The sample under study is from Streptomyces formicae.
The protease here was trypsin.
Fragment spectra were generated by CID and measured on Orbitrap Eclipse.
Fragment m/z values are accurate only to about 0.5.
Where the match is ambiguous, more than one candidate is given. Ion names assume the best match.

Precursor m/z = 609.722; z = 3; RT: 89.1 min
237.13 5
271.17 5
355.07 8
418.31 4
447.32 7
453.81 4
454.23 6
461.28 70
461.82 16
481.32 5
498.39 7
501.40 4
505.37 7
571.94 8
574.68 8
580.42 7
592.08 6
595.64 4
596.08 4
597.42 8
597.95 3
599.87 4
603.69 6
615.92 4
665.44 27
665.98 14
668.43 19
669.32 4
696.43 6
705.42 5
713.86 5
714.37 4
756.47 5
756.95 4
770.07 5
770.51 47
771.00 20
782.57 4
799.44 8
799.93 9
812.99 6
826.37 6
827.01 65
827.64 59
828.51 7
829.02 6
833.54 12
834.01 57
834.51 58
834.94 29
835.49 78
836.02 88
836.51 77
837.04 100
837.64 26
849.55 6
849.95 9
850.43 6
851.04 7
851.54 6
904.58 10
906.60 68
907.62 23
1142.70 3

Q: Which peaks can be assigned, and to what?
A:
y4	498.39
y5 +V	597.42
y8 +PLV	906.60
y8 2+	453.81
b1 +[+304.2071]-L	418.31
b2 +S	505.37
b3 +Y	668.43
b5 2+ +PR	461.28
b8 2+ +PLV	615.92
b9 2+ +V	665.44
b11 2+ +PI	770.51
b12 2+ +L	827.01
y2-NH3	271.17
y4-NH3	481.32
b5-NH3	904.58
b3 iso1	669.32
y8 iso1	907.62

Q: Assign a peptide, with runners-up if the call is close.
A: [+304.2071]-LSYPRPLVVPILR
Conf.: 99%
Could also be: none close

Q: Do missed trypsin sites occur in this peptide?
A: No, none.

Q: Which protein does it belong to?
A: Uracil phosphoribosyltransferase (upp, A0A291QB59), residues 66 to 78.